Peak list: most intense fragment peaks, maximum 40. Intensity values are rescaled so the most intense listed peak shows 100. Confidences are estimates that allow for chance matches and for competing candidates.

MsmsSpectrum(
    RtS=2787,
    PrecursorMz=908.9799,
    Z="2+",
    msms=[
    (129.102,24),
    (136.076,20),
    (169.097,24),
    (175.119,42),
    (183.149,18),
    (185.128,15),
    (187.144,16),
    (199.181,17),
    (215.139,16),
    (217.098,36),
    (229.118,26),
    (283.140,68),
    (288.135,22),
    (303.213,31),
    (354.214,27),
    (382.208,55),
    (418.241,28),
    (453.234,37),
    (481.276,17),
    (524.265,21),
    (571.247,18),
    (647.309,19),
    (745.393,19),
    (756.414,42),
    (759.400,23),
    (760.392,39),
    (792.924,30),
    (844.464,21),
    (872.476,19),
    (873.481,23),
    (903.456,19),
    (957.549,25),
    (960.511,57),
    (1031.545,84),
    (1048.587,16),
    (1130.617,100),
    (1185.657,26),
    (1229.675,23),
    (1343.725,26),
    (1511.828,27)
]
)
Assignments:
  303.21 y2 +RK
  418.24 y3 +D
  647.31 y5 +ND
  760.39 y6 +L
  873.48 y7 +I
  960.51 y8 +S
  1031.55 y9 +A
  1130.62 y10 +V
  1229.68 y11 +V
  1343.73 y12 +N
  1511.83 y14 +PA
  756.41 y14²⁺
  129.10 y1-H2O
  217.10 b2-H2O
  288.14 b3-H2O
  571.25 b6-NH3
  169.10 AP internal
  283.14 PAN internal
  382.21 PANV internal
  481.28 PANVV internal
Sequences that fit:
- FSAPANVVASILNDDRK (prob. 0.99)
Formula: C79H129N23O26
Share of listed intensity explained: 63%
Measured neutral mass: 1815.945 Da
Probably co-isolated: AEFGEVDILVNNAGITR (2+), giving y1 175.12, y7 745.39, y8 844.46, y9 957.55, y11 1185.66

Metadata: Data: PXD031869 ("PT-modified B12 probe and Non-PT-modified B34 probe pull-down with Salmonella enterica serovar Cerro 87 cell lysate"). The biological material was derived from Salmonella enterica subsp. enterica serovar Cerro. Pull-down of proteins from Salmonella enterica serovar Cerro 87 lysate using biotinylated DNA probes with or without phosphorothioate (PT) modification. The design compares proteins bound to the PT-modified probe (B12) with those bound to the non-PT probe (B34), which has the same sequence. Sample conditions: strain: Cerro 87; material: cell lysate pull-down; medium: LB; treatment: PT-modified DNA probe B12 pull-down. The peptides come from proteins digested with trypsin. Which instrument? Q Exactive.